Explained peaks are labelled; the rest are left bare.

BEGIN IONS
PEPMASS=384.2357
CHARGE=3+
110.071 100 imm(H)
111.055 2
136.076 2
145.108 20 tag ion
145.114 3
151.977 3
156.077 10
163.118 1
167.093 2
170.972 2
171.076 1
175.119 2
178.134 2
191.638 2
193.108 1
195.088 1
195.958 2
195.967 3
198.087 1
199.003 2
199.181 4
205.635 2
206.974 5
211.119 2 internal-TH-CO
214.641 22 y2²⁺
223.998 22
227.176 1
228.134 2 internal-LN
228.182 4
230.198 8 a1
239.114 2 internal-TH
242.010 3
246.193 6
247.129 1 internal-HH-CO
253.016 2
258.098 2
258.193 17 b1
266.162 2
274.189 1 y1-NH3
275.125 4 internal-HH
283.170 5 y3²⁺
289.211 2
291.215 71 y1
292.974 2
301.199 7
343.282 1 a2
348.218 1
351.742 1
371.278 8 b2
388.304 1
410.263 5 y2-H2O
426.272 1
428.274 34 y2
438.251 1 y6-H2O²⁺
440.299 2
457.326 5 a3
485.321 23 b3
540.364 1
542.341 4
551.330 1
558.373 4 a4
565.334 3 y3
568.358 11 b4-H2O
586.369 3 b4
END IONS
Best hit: [iTRAQ4plex]-LLNTHHK[iTRAQ4plex]
How sure: almost certain, 99%
Mods: an iTRAQ 4-plex tag on the N-terminus and an iTRAQ 4-plex tag on K7 | Elemental formula: C46[13C]6H87N15[15N]2O12 | Calculated monoisotopic mass: 1149.6862 Da | Share of listed intensity explained: 75% | Cleavages seen: 6 of 6 | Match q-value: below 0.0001 | Neutral mass: 1149.685 Da

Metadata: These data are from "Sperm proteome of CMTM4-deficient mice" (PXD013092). The sample was prepared from Mus musculus. Sample details: material: sperm; itraq mix: Cmtm4 knockout and wild type. The protease here was trypsin. Run on Q Exactive.